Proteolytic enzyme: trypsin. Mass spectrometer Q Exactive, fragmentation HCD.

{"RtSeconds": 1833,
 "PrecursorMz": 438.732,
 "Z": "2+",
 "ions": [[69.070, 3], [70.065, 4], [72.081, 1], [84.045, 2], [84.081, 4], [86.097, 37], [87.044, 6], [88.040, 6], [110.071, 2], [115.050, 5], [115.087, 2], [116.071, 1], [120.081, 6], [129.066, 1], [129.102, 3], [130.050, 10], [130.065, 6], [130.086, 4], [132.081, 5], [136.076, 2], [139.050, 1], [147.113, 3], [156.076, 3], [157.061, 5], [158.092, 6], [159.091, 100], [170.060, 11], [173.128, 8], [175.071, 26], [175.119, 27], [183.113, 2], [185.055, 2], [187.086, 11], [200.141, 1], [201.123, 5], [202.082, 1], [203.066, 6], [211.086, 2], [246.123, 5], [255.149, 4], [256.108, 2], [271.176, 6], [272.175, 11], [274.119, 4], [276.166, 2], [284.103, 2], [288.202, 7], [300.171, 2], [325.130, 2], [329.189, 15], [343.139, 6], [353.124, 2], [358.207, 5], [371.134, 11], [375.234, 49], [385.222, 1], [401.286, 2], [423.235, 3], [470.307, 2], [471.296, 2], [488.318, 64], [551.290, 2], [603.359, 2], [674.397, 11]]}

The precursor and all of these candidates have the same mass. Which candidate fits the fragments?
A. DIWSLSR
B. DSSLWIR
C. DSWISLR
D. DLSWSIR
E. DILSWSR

DSWISLR (C).

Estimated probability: 99%
What each peak is: 159.091 [W immonium], 488.318 [y4], 375.234 [y3], 86.097 [L/I immonium], 175.119 [y1], 175.071 [a2], 329.189 [y5-NH3^2], 674.397 [y5], 272.175 [internal WI-CO], 371.134 [b3-H2O], 173.128 [internal IS-CO], 288.202 [y2], 203.066 [b2], 271.176 [y2-NH3], 158.092 [y1-NH3], 88.040 [a1], 358.207 [y3-NH3], 246.123 [internal SW-CO], 201.123 [internal IS], 274.119 [internal SW], 471.296 [y4-NH3], 470.307 [y4-H2O], 185.055 [b2-H2O], 256.108 [internal SW-H2O], 300.171 [internal WI], 183.113 [internal IS-H2O]